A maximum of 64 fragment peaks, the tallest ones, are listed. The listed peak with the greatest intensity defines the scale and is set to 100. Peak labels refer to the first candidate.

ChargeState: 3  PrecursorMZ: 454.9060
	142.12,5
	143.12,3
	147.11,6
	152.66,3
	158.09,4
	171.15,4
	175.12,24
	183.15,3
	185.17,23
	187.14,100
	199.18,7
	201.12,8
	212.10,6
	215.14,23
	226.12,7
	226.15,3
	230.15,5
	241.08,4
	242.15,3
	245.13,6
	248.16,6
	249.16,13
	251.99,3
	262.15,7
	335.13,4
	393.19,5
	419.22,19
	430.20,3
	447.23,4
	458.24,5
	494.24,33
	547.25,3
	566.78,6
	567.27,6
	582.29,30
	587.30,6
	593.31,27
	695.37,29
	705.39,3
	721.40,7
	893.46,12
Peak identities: 175.12 = y(1) | 262.15 = y(2) | 393.19 = y(3) | 494.24 = y(4) | 593.31 = y(5) | 721.40 = y(6) | 893.46 = y(8) | 447.23 = y(8)^2 | 158.09 = y(1)-NH3 | 245.13 = y(2)-NH3 | 566.78 = y(10)-H2O^2 | 567.27 = y(10)-NH3^2 | 185.17 = a(2)
ID: VLQEGDKVTMSR
Assignment confidence: almost certain
Calculated mass: 1361.6973 Da
Explained intensity: 34%
Bond coverage: 7 of 11
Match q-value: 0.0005
Neutral mass: 1361.696 Da

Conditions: The biological material was derived from Equus caballus. Digestion enzyme: trypsin. Fragmented using HCD.